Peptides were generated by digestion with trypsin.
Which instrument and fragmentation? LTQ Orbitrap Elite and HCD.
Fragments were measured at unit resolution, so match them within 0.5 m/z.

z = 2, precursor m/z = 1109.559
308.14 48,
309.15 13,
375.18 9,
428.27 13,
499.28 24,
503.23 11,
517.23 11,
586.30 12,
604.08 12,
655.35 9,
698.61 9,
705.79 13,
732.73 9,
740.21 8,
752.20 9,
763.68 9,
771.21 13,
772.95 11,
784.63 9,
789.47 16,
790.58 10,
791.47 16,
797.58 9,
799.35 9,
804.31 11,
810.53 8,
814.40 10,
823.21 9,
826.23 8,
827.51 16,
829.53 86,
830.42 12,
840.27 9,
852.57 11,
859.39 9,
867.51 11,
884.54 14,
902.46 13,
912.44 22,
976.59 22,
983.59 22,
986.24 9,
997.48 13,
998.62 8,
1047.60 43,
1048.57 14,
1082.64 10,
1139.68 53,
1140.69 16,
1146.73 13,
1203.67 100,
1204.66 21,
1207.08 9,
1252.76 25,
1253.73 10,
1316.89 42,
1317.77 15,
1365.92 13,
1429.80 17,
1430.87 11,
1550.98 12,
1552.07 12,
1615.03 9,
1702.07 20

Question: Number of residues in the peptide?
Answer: 22 residues in total.

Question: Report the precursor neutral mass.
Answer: (m/z − 1.00728) × 2 = 2217.103 Da.

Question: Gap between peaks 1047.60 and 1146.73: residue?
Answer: The observed gap, 99.13, agrees with the residue mass of valine (V), 99.07.

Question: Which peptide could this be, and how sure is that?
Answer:
#1 GTDTAASGQLIGVAM[Oxidation]PTQSLQR	almost certain

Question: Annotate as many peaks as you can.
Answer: 1203.67 (y11), 829.53 (y7), 1047.60 (y9), 1316.89 (y12), 499.28 (b6-H2O), 976.59 (y8), 1204.66 (y11 iso1), 1702.07 (y16), 1429.80 (y13), 789.47 (b9), 1317.77 (y12 iso1), 884.54 (b10-H2O), 1048.57 (y9 iso1), 1146.73 (y10), 428.27 (b5-H2O), 902.46 (b10), 586.30 (b7-H2O), 830.42 (y7 iso1), 1430.87 (y13 iso1), 503.23 (y4), 517.23 (b6), 790.58 (b9 iso1), 1615.03 (y15), 375.18 (b4)

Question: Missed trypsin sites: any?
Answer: The peptide contains none.

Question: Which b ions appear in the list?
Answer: b4, b6, b9 and b10.

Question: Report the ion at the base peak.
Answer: m/z 1203.67 is y11: the last 11 residues (GVAMPTQSLQR), charge 1+.